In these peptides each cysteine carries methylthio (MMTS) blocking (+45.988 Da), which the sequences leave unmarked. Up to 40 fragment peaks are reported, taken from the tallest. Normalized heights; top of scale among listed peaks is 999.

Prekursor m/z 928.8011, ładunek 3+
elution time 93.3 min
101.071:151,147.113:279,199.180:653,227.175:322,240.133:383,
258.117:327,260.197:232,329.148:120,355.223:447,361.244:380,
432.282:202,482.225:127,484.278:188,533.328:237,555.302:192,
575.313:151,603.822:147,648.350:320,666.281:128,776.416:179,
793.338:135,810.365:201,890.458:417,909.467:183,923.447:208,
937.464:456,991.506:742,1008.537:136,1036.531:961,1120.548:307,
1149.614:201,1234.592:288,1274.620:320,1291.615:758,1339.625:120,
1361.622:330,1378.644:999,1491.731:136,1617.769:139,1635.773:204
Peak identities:
| m/z | ion |
|---|---|
| 147.113 | y1 |
| 260.197 | y2 |
| 361.244 | y3 |
| 432.282 | y4 |
| 533.328 | y5 |
| 776.416 | y7 |
| 890.458 | y8 |
| 991.506 | y9 |
| 1120.548 | y10 |
| 1234.592 | y11 |
| 1291.615 | y12 |
| 1378.644 | y13 |
| 1491.731 | y14 |
| 1635.773 | y16 |
| 227.175 | b2 |
| 484.278 | b4 |
| 937.464 | b9 |
| 1036.531 | b10 |
| 1149.614 | b11 |
| 1361.622 | y13-NH3 |
| 1617.769 | y16-H2O |
| 199.180 | a2 |
| 909.467 | a9 |
| 1008.537 | a10 |
| 329.148 | internal QEA |
| 101.071 | Imm-Q |
Suggested sequence: LIQEADN(-17.03)GLVLGSLSGNETNQDTATLK (confidence 65%) / another sequence or form (confidence 35%)

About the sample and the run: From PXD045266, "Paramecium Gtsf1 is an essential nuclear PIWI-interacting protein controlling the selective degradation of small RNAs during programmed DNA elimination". The analysed material came from Paramecium triaurelia. The digestion used trypsin. The spectra were recorded on LTQ Orbitrap Elite.